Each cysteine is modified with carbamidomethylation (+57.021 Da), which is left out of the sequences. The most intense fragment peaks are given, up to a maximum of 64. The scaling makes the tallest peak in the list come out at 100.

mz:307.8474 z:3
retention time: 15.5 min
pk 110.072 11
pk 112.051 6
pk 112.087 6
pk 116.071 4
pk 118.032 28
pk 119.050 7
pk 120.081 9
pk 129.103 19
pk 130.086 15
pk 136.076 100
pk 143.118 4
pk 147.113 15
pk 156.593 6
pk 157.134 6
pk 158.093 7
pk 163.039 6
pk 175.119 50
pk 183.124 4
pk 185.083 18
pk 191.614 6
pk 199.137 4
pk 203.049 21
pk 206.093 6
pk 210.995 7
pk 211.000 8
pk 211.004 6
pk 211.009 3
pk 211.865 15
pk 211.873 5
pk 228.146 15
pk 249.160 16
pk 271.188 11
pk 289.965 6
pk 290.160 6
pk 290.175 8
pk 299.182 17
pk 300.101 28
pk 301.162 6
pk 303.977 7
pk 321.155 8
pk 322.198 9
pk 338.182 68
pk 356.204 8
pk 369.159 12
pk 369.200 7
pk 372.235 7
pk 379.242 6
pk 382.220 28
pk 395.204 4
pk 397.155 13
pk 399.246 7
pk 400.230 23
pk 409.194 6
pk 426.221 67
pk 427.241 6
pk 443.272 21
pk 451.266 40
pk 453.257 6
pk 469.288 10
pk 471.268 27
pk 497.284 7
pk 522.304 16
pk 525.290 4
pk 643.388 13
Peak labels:
- 175.12: y(1)
- 338.18: y(2)
- 451.27: y(3)
- 522.30: y(4)
- 228.15: b(2)
- 299.18: b(3)
- 400.23: b(4)
- 471.27: b(5)
- 158.09: y(1)-NH3
- 321.16: y(2)-NH3
- 382.22: b(4)-H2O
- 191.61: b(4)-H2O²⁺
- 453.26: b(5)-H2O
- 271.19: a(3)
- 372.24: a(4)
- 443.27: a(5)
- 112.09: Imm-R-NH3
- 136.08: Imm-Y
Candidates:
  RAATAIYR | 0.99
Modified residues: none; Chemical formula: C40H68N14O11; Calculated monoisotopic mass: 920.5192 Da; Precursor error: +1.3 ppm; Intensity explained: 48%; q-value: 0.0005; Precursor neutral mass: 920.520 Da; Order taken from the database: R1-A2

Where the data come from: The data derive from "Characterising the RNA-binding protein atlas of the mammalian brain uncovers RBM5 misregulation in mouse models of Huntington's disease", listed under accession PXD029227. The biological source of the sample is Mus musculus. Experimental condition: material: brain hemisphere dissociated cells; genotype: wild type (R6/2 littermate); treatment: UV cross-linked (254 nm); extract: oligo(dT) pull-down of RNA-bound peptides; method: Q Exactive HF, C18 nanoLC, DDA. Enzyme: trypsin. The peptide ions were fragmented by HCD.